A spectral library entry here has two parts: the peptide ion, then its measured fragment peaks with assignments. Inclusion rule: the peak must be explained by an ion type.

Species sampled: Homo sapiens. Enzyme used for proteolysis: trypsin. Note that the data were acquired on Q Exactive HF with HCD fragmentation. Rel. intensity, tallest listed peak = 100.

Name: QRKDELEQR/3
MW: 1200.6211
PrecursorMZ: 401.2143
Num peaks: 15
101.0711 9 a1
102.0554 15 E immonium
112.0874 13 R-NH3 immonium
158.0922 14 y1-NH3
175.1190 100 y1
255.6420 10 b4-H2O²⁺
256.1345 13 b4-NH3²⁺
286.1504 11 y2-NH3
303.1773 32 y2
395.2073 13 prec-H2O³⁺
395.5423 20 prec-NH3³⁺
414.2098 8 y3-H2O
432.2194 33 y3
545.3060 19 y4
674.3427 7 y5
Posterior probability: 99%

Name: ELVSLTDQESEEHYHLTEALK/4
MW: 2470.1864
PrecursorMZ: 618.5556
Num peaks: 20
101.0714 18 Q immonium
102.0552 27 a1
110.0713 17 H immonium
129.1024 100 y1-H2O
130.0863 32 y1-NH3
136.0755 33 Y immonium
147.1129 66 y1
215.1388 71 a2
225.1226 12 b2-H2O
243.1325 30 b2
260.1962 12 y2
331.2335 10 y3
728.8552 32 y12²⁺
793.3729 15 y13²⁺
811.4573 13 y7
848.9016 16 y14-NH3²⁺
857.4053 11 y14²⁺
914.9252 24 y15²⁺
965.4433 32 y16²⁺
974.5187 12 y8
Posterior probability: 99%